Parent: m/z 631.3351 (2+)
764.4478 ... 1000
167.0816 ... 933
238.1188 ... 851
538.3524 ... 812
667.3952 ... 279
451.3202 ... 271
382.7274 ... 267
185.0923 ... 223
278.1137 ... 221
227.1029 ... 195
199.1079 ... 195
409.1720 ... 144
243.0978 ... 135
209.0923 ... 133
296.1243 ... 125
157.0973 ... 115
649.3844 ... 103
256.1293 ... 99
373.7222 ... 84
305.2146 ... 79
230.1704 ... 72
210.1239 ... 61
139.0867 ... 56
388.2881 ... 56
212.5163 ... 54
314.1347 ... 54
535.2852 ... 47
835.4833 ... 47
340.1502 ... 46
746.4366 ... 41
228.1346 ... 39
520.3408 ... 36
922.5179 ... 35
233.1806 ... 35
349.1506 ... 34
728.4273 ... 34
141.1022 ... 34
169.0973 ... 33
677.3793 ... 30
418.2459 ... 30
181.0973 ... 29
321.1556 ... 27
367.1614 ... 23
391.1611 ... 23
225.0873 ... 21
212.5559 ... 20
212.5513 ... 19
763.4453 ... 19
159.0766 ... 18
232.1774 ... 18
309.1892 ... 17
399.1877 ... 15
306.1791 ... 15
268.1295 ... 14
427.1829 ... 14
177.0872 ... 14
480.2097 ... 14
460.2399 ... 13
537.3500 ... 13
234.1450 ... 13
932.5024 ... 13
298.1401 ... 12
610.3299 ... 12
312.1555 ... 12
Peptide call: (+42.01)-AEPSAPESK(+304.21) - almost certain
Modifications: acetylation on the N-terminus and a TMTpro tag on K9; Molecular formula: C48[13C]7H89N11[15N]2O20; Theoretical neutral mass: 1260.6522 Da; Precursor mass error: +2.7 ppm; Intensity explained: 86%; Bond coverage: 7 of 8; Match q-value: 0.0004; From protein: Dolichyl-diphosphooligosaccharide--protein glycosyltransferase subunit STT3B (Stt3b, Q3TDQ1); Protein positions: 2-10; Order not shown by the fragments: A1-E2
Peaks accounted for: 451.3202 -> y1, 538.3524 -> y2, 667.3952 -> y3, 764.4478 -> y4, 382.7274 -> y4^2, 835.4833 -> y5, 418.2459 -> y5^2, 922.5179 -> y6, 243.0978 -> b2, 340.1502 -> b3, 427.1829 -> b4, 520.3408 -> y2-H2O, 649.3844 -> y3-H2O, 746.4366 -> y4-H2O, 373.7222 -> y4-H2O^2, 225.0873 -> b2-H2O, 409.1720 -> b4-H2O, 480.2097 -> b5-H2O, 312.1555 -> a3, 399.1877 -> a4, 141.1022 -> int(AP-CO), 157.0973 -> int(PS-CO), 159.0766 -> int(SA), 167.0816 -> int(PS-H2O), 169.0973 -> int(AP), 185.0923 -> int(PS), 199.1079 -> int(EP-CO), 209.0923 -> int(EP-H2O), 227.1029 -> int(EP), 238.1188 -> int(PSA-H2O), 256.1293 -> int(PSA), 296.1243 -> int(EPS-H2O), 298.1401 -> int(APE), 314.1347 -> int(EPS), 305.2146 -> tag ion

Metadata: The sample was obtained from Mus musculus. Experimental condition: run type: fraction series; material: leukemia cells from xenograft; health: CRLF2-rearranged Ph-like B-cell acute lymphoblastic leukemia; treatment: ruxolitinib in vivo; extract: TiO2 phosphopeptide enrichment; mixed channels: ruxolitinib 0, 3, 7, 28, 56 days in two xenograft models; fraction: 12. For digestion, trypsin was used. Peptides were fragmented with HCD and the spectra were recorded on Q Exactive HF.